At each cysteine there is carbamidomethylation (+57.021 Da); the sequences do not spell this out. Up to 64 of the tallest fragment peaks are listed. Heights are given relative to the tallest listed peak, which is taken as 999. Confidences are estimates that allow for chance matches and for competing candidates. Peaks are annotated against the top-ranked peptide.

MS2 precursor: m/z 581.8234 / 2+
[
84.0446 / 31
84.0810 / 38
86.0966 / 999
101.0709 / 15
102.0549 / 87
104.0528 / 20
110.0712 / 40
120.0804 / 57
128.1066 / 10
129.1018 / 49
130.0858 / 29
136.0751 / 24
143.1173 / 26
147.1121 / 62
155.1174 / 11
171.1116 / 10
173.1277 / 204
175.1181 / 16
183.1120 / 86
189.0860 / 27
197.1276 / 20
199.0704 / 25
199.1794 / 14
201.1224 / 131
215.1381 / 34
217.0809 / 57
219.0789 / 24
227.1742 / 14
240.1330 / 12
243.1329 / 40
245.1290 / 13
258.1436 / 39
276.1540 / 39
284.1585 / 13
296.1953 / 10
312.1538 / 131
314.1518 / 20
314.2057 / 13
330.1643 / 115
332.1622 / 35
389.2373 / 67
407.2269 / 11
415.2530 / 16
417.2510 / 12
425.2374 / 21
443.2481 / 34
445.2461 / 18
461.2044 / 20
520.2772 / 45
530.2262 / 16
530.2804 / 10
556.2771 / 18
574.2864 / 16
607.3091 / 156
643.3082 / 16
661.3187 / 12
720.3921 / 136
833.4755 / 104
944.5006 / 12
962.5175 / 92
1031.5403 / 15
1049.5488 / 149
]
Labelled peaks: y(1)+ at 147.1121 | y(2)+ at 276.1540 | y(3)+ at 389.2373 | y(4)+ at 520.2772 | y(5)+ at 607.3091 | y(6)+ at 720.3921 | y(7)+ at 833.4755 | y(8)+ at 962.5175 | y(9)+ at 1049.5488 | b(2)+ at 201.1224 | b(3)+ at 330.1643 | b(4)+ at 443.2481 | y(1)-H2O+ at 129.1018 | y(1)-NH3+ at 130.0858 | y(2)-H2O+ at 258.1436 | y(8)-H2O+ at 944.5006 | y(9)-H2O+ at 1031.5403 | b(2)-H2O+ at 183.1120 | b(3)-H2O+ at 312.1538 | b(4)-H2O+ at 425.2374 | a(2)+ at 173.1277 | a(4)+ at 415.2530 | int(SE-CO) at 189.0860 | int(SE-H2O) at 199.0704 | int(LL-CO) at 199.1794 | int(EL-CO) at 215.1381 | int(SE) at 217.0809 | int(SM) at 219.0789 | int(LL) at 227.1742 | int(EL) at 243.1329 | int(ML) at 245.1290 | int(LLS-H2O) at 296.1953 | int(LSM-H2O) at 314.1518 | int(LLS) at 314.2057 | int(LSM) at 332.1622 | int(LLSM) at 445.2461 | int(SMLE) at 461.2044 | imm(E-H2O) at 84.0446 | imm(K-NH3) at 84.0810 | imm(L/I) at 86.0966 | imm(E) at 102.0549 | imm(M) at 104.0528
Top hit: ISELLSMLEK (99%)
Molecular formula: C51H91N11O17S
Calculated monoisotopic mass: 1161.6315 Da
Mass error: +0.6 ppm
Intensity explained: 90%
Bond coverage: 9 of 9
Protein's organism: Sparus aurata
Neutral mass: 1161.632 Da
Residues whose order the peaks leave open: none

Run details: Sampled organism(s): Sparus aurata. The sample: material: skin mucus; treatment: repeated net-handling. Proteins were proteolysed with trypsin. The instrument used was Q Exactive.